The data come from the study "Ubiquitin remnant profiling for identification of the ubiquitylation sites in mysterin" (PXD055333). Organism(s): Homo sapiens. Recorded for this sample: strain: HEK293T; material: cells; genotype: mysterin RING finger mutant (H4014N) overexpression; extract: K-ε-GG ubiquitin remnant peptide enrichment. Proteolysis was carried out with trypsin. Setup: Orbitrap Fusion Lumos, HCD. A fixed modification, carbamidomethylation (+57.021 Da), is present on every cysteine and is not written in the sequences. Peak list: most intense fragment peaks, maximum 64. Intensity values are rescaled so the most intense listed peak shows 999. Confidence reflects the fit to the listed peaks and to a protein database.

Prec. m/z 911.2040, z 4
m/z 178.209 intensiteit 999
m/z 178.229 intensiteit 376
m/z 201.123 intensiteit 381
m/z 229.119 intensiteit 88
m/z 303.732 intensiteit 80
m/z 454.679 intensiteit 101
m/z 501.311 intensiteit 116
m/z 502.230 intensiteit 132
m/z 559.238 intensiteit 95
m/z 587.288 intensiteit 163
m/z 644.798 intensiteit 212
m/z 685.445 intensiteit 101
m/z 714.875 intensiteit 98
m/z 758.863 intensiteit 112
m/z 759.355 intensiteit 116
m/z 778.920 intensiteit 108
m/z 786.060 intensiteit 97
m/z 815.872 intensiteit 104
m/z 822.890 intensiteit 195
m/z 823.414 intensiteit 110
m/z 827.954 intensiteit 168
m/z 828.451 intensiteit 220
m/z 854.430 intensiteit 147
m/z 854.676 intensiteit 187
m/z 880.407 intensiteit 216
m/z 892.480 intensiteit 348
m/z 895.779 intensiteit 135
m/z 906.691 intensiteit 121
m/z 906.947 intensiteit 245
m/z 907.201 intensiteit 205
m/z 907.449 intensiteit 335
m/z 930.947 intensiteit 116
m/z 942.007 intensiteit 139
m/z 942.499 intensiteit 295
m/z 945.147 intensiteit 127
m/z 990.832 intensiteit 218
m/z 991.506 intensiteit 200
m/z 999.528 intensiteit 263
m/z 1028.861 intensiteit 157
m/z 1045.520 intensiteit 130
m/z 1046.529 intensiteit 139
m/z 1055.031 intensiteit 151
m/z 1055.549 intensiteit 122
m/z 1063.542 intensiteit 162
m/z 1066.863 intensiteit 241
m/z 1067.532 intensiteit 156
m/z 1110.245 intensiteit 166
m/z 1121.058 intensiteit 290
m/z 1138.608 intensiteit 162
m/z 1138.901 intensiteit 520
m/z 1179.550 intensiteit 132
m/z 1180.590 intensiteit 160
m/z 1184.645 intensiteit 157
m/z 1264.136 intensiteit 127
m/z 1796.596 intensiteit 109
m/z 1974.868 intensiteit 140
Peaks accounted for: 501.311 = y4, 685.445 = y6 +AI, 1184.645 = y10, 827.954 = y13²⁺ +VEK[GG], 892.480 = y14²⁺ +E, 942.007 = y15²⁺ +V, 999.528 = y16²⁺ +D, 1063.542 = y17²⁺ +Q, 1121.058 = y18²⁺ +D, 945.147 = y24³⁺, 990.832 = y25³⁺ +H, 1066.863 = y27³⁺ +DI, 229.119 = b2 +DL, 559.238 = b5 +SQD, 502.230 = b9²⁺, 587.288 = b11²⁺ +LG, 644.798 = b12²⁺ +D, 758.863 = b14²⁺ +ID, 822.890 = b15²⁺ +Q, 880.407 = b16²⁺ +D, 1055.031 = y17-NH3²⁺, 201.123 = a2, 906.691 = precursor-H2O⁴⁺, 906.947 = precursor-NH3⁴⁺, 828.451 = y13²⁺+i, 907.201 = precursor-NH3⁴⁺+i, 907.449 = precursor-NH3⁴⁺+2i
Potential peptides:
1) DLSQDIHGHLGDIDQDVEVEK[GG]TNHFAIVNLR, near certain
Mods: a diglycine remnant of ubiquitin on K21
Monoisotopic mass: 3640.7870 Da
Precursor mass error: -0.0 ppm
Bonds covered: 17 of 30
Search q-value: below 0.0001
Organism: Homo sapiens